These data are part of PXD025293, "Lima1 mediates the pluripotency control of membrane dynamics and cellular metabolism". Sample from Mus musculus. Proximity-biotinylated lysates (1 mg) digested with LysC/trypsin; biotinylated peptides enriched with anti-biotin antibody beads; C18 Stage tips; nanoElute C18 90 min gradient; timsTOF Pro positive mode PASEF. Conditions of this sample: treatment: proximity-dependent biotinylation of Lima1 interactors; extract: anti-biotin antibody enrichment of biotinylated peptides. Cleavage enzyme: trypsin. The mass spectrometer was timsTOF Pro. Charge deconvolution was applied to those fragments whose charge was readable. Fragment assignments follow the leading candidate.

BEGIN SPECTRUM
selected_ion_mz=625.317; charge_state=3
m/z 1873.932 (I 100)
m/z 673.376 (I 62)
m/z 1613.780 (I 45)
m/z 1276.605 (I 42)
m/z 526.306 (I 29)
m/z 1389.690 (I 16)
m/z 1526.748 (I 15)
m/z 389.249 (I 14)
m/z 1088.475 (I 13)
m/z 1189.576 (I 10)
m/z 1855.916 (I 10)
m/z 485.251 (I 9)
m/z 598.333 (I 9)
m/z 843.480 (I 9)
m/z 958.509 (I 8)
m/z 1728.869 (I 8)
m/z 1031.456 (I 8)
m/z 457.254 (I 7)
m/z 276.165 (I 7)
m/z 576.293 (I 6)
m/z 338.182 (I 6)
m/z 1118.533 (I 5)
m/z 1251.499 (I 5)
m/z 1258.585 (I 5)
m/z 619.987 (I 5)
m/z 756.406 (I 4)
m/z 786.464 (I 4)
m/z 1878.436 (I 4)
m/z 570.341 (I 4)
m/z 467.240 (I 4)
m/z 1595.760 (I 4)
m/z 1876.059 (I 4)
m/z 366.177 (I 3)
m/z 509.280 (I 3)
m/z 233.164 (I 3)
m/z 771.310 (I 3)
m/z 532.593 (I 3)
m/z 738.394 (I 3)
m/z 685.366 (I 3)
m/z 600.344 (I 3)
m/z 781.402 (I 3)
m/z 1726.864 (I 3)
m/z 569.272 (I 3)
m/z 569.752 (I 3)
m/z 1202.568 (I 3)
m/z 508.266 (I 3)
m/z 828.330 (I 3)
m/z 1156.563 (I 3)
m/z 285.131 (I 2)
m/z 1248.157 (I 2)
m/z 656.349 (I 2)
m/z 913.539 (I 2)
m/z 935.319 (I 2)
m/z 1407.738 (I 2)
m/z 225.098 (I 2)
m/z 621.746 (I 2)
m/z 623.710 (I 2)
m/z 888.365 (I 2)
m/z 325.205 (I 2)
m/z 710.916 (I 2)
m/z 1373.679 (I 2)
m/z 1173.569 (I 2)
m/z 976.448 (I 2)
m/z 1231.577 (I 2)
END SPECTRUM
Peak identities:
276.165  y2
389.249  y3
526.306  y4
673.376  y5
786.464  y6
843.480  y7
958.509  y8
1118.533  y9
1189.576  y10
1276.605  y11
1389.690  y12
1526.748  y13
1613.780  y14
1726.864  y15
576.293  y15^3
485.251  b4
598.333  b5
685.366  b6
756.406  b7
1031.456  b9
1088.475  b10
509.280  y4-17
656.349  y5-17
1258.585  y11-18
1595.760  y14-18
467.240  b4-18
738.394  b7-18
233.164  a2
457.254  a4
570.341  a5
1873.932  prec
225.098  internal SH
285.131  internal FH
338.182  internal LSH
Best hit: FLSHISAC(cam)DGIFHLTR
How sure: high, 99%
Alternatives: nothing close
Modified residues: carbamidomethylation on C8 | Molecular formula: C84H128N24O23S | Calculated mass: 1872.9305 Da | Matched intensity: 83% | Bond coverage: 14 of 15 | Precursor neutral mass: 1872.929 Da | Cleavage: one end was not made by the enzyme